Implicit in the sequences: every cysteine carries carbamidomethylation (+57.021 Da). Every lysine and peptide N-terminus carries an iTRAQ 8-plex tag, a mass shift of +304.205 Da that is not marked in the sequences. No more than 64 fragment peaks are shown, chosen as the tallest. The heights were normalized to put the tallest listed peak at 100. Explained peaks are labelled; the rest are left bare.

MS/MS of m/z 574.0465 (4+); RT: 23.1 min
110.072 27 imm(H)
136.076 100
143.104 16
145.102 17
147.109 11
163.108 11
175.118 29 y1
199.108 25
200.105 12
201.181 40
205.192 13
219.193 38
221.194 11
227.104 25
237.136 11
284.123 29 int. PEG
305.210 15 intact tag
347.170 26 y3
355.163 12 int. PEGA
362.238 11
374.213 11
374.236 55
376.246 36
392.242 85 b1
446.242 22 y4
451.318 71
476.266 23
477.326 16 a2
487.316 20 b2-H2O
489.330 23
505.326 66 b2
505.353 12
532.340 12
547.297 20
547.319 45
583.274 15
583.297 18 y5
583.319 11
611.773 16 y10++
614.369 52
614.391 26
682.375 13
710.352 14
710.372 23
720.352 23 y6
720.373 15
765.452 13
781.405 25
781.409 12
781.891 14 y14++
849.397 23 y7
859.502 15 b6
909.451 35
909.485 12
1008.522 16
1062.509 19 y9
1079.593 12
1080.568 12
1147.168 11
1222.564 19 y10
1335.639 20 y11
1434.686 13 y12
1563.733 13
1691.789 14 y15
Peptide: SIPEGAVICNVEHHVGDR
Match probability: 0.99
Other candidates: none
Mods: only the fixed ones | Theoretical neutral mass: 2292.1588 Da | Precursor error: -0.8 ppm | Matched intensity: 35% | Bonds covered: 14 of 17 | Residues the ladder does not order: G5-A6, N10-V11, G16-D17
Likely also present: GNAYAQVAIGTDDVYK (4+, m/z 574.05): y1 451.318, b3 547.319, y2 614.391, b4 710.372, b5 781.409, b6 909.485, b8 1079.593

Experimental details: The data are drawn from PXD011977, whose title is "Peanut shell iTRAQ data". The sample under study is from Arachis hypogaea. Sample details: run type: fraction series; material: shell; extract: high-pH reversed-phase peptide fraction; itraq channels: mixed treatment conditions. Proteolytic enzyme: trypsin. The instrument in this experiment was TripleTOF 5600.